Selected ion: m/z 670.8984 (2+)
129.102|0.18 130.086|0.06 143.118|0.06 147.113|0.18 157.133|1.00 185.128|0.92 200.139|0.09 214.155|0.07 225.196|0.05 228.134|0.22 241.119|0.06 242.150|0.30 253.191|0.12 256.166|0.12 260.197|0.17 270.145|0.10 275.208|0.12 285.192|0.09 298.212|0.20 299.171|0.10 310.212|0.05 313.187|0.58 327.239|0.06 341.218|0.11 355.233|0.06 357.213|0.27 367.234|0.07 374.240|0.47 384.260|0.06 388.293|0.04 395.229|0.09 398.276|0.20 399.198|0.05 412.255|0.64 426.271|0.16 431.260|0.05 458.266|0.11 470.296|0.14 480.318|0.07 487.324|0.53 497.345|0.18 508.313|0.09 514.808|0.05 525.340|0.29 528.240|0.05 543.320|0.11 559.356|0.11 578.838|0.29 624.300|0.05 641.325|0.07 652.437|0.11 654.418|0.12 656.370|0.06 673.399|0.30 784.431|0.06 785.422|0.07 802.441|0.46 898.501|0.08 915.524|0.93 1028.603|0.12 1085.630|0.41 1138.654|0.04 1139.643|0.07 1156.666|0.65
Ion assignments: 157.133: a2, 915.524: y8, 185.128: b2, 1156.666: y11, 313.187: b4, 802.441: y7, 1085.630: y10, 673.399: y6, 242.150: internal-IAG, 578.838: y11^2, 228.134: internal-NL, 398.276: a5, 147.113: y1, 129.102: y1-H2O, 426.271: b5, 256.166: b3, 1028.603: y9, 275.208: y2, 458.266: y8^2, 559.356: y5, 543.320: y10^2, 200.139: internal-NL-CO, 285.192: a4, 898.501: y8-NH3, 1139.643: y11-NH3, 785.422: y7-NH3, 784.431: y7-H2O, 355.233: internal-IAGI, 130.086: y1-NH3, 656.370: y6-NH3, 399.198: internal-NGNL, 514.808: y9^2, 1138.654: y11-H2O, 388.293: y3
Top candidate: AIAGILENGNLKK
P(correct): 99%
Modifications: none; Molecular formula: C59H105N17O18; Error: -0.1 ppm; Cleavages seen: 10 of 12; Neutral mass: 1339.782 Da; Residues the ladder does not order: A1-I2, G9-N10

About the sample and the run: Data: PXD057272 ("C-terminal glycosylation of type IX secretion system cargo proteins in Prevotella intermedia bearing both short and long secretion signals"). Sample species: Prevotella intermedia ATCC 25611 = DSM 20706. The sample: strain: ATCC 25611; medium: brain-heart infusion and tryptic soy broth with hemin, vitamin K and cysteine; time: 24 h growth. The peptides come from proteins digested with trypsin. These spectra were measured on Orbitrap Fusion Lumos.